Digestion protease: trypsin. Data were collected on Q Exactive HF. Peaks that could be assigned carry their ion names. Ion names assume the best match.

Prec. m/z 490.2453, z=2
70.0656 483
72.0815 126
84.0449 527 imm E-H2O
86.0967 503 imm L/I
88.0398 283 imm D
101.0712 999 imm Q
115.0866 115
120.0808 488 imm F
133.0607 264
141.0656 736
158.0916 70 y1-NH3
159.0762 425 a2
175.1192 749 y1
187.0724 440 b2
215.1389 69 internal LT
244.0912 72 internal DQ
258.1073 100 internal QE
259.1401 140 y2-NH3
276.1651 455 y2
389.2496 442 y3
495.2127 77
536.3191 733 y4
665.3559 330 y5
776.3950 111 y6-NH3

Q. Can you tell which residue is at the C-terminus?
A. R, arginine.

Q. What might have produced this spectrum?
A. ADQEFLTR
Probability correct: 99%